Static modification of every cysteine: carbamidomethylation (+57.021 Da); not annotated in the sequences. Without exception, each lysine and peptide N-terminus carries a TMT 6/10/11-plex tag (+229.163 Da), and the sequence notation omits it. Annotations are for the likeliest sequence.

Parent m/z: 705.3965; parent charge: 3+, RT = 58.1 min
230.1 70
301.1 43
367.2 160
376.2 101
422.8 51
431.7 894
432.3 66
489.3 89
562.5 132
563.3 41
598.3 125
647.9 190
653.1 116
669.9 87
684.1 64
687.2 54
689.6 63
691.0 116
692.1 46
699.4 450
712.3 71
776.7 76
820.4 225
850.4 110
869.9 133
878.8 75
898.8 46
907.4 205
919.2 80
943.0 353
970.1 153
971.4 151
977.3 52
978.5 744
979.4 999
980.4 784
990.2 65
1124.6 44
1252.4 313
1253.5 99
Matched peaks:
| m/z | ion |
|---|---|
| 376.2 | y1+ +K |
| 367.2 | y2++ +K |
| 431.7 | y3++ +E |
| 977.3 | y4+ +D |
| 489.3 | y4++ |
| 1124.6 | y5+ +F |
| 598.3 | y6++ +A |
| 647.9 | y7++ +V |
| 712.3 | y8++ +E |
| 776.7 | y9++ +E |
| 850.4 | y10++ +F |
| 907.4 | y11++ +N |
| 301.1 | b1+ +A |
| 820.4 | b5+ |
| 919.2 | b6+ +V |
| 990.2 | b7+ +A |
| 1252.4 | b9+ +FD |
| 869.9 | b11++ +EK |
| 691.0 | b10++ or b4+ |
| 699.4 | prec-H2O+++ |
| 1253.5 | b9+ M+1 |
Best candidate: ANFEEVAFDEKK (very high)
Calculated mass: 2113.1664 Da
Error: +0.6 ppm
Protein's organism: Mus musculus
Neutral mass: 2113.168 Da
Specificity: one end was not made by the enzyme
Order taken from the database: none

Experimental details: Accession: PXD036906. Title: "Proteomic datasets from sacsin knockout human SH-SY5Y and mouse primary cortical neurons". The origin of the sample is Mus musculus. The proteins had been digested by trypsin. Tandem mass spectra were obtained by CID. Low-resolution MS/MS; allow 0.5 m/z on fragment masses.